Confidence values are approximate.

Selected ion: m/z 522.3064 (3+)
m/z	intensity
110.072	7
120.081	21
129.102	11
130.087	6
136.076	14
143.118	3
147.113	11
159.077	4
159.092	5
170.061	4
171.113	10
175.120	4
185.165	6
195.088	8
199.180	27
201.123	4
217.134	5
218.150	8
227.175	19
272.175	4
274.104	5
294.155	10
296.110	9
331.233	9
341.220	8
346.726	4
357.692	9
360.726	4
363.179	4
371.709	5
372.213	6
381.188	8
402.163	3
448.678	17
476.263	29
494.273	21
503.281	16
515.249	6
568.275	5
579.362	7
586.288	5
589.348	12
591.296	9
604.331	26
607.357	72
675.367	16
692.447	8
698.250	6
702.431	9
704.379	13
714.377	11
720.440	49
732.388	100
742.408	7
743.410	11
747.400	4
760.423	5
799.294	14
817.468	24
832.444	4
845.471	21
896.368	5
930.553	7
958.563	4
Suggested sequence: GHVSIILLGATGDLAK (confidence 0.99)
Calculated mass: 1563.8984 Da
Error: -0.7 ppm
Matched intensity: 70%
Protein match: GDH/6PGL endoplasmic bifunctional protein (H6pd, A6IUC4)
Position in protein: 29-44
Observed mass: 1563.897 Da
Stretches of unproven order: G1-H2, G12-D13
Ion assignments:
ion	m/z
y(1)	147.11
y(2)	218.15
y(3)	331.23
y(5)	503.28
y(6)	604.33
y(7)	675.37
y(8)	732.39
y(9)	845.47
y(10)	958.56
b(2)	195.09
b(3)	294.16
b(4)	381.19
b(5)	494.27
b(6)	607.36
b(7)	720.44
b(7)(2+)	360.73
y(1)-H2O	129.10
y(1)-NH3	130.09
y(2)-NH3	201.12
y(8)-H2O	714.38
y(8)-H2O(2+)	357.69
b(4)-H2O	363.18
b(5)-H2O	476.26
b(6)-H2O	589.35
b(7)-H2O	702.43
a(6)	579.36
a(7)	692.45
int LG-CO	143.12
int TG	159.08
int LG	171.11
int II-CO	199.18
int II	227.18
int TGD	274.10
Imm-H	110.07

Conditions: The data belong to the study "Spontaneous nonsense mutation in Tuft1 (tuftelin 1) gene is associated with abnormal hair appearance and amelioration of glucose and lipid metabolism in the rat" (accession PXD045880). Organism(s): Rattus norvegicus. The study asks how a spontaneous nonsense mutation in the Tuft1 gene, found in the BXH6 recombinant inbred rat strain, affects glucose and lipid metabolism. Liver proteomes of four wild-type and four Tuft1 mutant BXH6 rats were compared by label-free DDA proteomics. The sample: strain: BXH6 recombinant inbred; material: liver; genotype: wild type. Proteins were proteolysed with trypsin. Instrument used: Orbitrap Exploris 480. Fragmentation used: HCD.